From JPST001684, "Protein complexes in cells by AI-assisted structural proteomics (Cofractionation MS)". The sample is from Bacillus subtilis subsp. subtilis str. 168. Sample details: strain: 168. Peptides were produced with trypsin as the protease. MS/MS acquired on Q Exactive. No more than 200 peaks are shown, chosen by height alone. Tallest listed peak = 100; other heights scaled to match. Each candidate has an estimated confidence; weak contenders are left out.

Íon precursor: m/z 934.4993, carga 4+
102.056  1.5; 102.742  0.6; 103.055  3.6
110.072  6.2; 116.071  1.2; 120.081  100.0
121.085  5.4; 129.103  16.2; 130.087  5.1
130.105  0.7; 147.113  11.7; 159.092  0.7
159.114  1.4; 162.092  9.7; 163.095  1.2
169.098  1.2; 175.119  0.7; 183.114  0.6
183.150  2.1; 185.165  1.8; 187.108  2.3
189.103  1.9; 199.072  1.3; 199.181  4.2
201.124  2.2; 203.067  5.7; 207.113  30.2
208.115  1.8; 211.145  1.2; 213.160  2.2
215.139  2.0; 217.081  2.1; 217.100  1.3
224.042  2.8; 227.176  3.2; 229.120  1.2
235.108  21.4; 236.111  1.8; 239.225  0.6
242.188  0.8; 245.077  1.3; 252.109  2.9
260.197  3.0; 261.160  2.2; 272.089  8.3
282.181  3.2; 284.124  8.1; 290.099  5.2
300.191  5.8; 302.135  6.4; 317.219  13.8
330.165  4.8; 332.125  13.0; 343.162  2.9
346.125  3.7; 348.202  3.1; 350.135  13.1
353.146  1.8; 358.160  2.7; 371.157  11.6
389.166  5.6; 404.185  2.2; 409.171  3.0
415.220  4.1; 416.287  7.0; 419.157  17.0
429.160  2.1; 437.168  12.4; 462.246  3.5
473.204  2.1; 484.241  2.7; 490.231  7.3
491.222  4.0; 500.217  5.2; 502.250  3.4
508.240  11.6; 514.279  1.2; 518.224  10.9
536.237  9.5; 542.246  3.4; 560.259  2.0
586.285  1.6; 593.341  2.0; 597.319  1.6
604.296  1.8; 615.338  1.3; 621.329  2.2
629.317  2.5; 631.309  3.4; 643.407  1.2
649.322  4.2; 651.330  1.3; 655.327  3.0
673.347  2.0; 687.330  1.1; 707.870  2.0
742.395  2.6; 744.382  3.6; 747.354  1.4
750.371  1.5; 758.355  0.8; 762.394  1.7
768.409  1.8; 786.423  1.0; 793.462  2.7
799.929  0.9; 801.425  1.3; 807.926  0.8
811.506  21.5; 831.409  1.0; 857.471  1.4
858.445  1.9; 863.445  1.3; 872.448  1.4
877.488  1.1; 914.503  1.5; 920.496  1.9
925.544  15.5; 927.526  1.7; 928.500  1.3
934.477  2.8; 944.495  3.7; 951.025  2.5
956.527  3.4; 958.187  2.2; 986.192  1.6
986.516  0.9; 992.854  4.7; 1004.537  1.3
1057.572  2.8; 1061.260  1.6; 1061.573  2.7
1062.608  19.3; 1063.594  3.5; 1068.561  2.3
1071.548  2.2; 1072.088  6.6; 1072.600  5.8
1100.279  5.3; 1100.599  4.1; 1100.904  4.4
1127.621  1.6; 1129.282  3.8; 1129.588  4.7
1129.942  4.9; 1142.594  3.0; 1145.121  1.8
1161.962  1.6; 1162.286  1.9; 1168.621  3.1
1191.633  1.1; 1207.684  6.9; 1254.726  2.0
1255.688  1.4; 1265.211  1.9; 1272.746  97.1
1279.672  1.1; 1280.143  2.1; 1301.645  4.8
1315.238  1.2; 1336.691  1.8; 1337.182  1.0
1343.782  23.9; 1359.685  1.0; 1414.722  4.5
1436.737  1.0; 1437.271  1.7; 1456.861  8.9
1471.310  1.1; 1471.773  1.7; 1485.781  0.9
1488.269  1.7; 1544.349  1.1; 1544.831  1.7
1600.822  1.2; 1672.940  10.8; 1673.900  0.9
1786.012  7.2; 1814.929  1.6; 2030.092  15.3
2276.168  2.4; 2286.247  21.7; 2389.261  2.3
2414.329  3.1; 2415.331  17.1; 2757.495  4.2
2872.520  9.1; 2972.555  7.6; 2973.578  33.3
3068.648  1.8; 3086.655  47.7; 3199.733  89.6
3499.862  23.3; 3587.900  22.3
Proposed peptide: FSDSVLLTDETIKE(me)IEDISELAPLHNPANIVGIK
Confidence in the match: favoured
Close rivals: FSDSVLLTDE(me)TIKEIEDISELAPLHNPANIVGIK, outside chance; FSDSVLLTDETIK(me)EIEDISELAPLHNPANIVGIK, outside chance
Same sequence; the site is what is uncertain.
Observed mass: 3733.968 Da
Assigned peaks for the first candidate: 147.113 y1 +K, 260.197 y2 +I, 317.219 y3 +G, 159.114 y3++, 416.287 y4 +V, 643.407 y6 +NI, 811.506 y8 +PA, 925.544 y9 +N, 1062.608 y10 +H, 1272.746 y12 +PL, 1343.782 y13 +A, 1456.861 y14 +L, 793.462 y15++ +E, 1672.940 y16 +S, 1786.012 y17 +I, 951.025 y18++ +D, 2030.092 y19 +E, 1072.088 y20++ +I, 2286.247 y21 +E(me), 2414.329 y22 +K, 1207.684 y22++, 2757.495 y25 +ETI, 2872.520 y26 +D, 958.187 y26+++, 2973.578 y27 +T, 3086.655 y28 +L, 3199.733 y29 +L, 1100.279 y30+++ +V, 1129.282 y31+++ +S, 3587.900 y33 +SD, 235.108 b2 +FS, 350.135 b3 +D, 437.168 b4 +S, 536.237 b5 +V, 649.322 b6 +L, 762.394 b7 +L, 863.445 b8 +T, 129.103 y1-H2O, 130.087 y1-NH3, 242.188 y2-H2O, 300.191 y3-NH3, 1063.594 y20-NH3++, 1255.688 y23-NH3++, 3068.648 y28-H2O, 217.100 b2-H2O, 332.125 b3-H2O, 419.157 b4-H2O, 518.224 b5-H2O, 631.309 b6-H2O, 744.382 b7-H2O, 207.113 a2, 409.171 a4, 508.240 a5, 621.329 a6, 169.098 AP internal, 183.114 IS-H2O internal, 183.150 PL-CO internal, 185.165 VL-CO internal, 187.108 SV internal, 199.072 TD-H2O internal, 199.181 LL-CO internal, 201.124 IS internal, 203.067 SD internal, 211.145 PL internal, 213.160 VL internal, 215.139 LT internal, 217.081 TD internal, 227.176 LL internal, 229.120 DI internal, 245.077 DE internal, 252.109 HN internal, 272.089 SDS-H2O internal, 282.181 LAP internal, 284.124 DSV-H2O internal, 290.099 SDS internal, 302.135 DSV internal, 330.165 LTD internal, 346.125 TDE internal, 348.202 PLH internal, 358.160 IED internal, 389.166 SDSV internal, 415.220 DSVL internal, 462.246 PLHN internal, 102.056 immonium E, 110.072 immonium H, 120.081 immonium F, 121.085 immonium F 13C, 130.105 y1-H2O 13C, 208.115 a2 13C, 236.111 b2 13C